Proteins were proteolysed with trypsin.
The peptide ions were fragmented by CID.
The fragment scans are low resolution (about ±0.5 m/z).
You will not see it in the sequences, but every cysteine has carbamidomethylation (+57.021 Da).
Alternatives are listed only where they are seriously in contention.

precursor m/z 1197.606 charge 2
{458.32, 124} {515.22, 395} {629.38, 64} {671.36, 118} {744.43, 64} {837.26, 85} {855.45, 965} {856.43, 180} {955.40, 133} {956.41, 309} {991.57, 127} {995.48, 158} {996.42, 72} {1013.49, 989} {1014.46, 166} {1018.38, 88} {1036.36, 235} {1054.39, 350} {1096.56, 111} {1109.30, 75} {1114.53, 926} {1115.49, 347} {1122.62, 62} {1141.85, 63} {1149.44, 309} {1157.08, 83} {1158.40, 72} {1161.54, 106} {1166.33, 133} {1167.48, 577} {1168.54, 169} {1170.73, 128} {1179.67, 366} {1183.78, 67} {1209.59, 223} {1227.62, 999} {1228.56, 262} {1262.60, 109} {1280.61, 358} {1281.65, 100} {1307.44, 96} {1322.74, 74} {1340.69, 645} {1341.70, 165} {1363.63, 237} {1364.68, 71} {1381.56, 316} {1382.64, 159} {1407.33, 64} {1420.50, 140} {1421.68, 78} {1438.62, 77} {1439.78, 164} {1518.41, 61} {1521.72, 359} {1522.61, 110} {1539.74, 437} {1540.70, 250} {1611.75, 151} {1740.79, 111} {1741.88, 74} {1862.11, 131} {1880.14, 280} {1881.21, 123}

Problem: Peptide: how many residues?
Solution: 23 amino acid residues.

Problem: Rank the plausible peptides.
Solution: YFTLEEGDVILTGTPSGVGPVDK
Confidence in the match: 99%

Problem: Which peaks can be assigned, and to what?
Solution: 458.32 is y4 | 515.22 is y5 | 671.36 is y7 | 855.45 is y9 | 956.41 is y10 | 1013.49 is y11 | 1114.53 is y12 | 1227.62 is y13 | 1340.69 is y14 | 1439.78 is y15 | 1611.75 is y17 | 1740.79 is y18 | 955.40 is b8 | 1054.39 is b9 | 1167.48 is b10 | 1280.61 is b11 | 1381.56 is b12 | 1438.62 is b13 | 1539.74 is b14 | 995.48 is y11-H2O | 1096.56 is y12-H2O | 1209.59 is y13-H2O | 1322.74 is y14-H2O | 1036.36 is b9-H2O | 1149.44 is b10-H2O | 1262.60 is b11-H2O | 1363.63 is b12-H2O | 1521.72 is b14-H2O | 856.43 is y9 isotope | 1014.46 is y11 isotope | 1115.49 is y12 isotope | 1168.54 is b10 isotope | 1228.56 is y13 isotope | 1281.65 is b11 isotope | 1341.70 is y14 isotope | 1364.68 is b12-H2O isotope | 1382.64 is b12 isotope | 1522.61 is b14-H2O isotope | 1540.70 is b14 isotope | 1741.88 is y18 isotope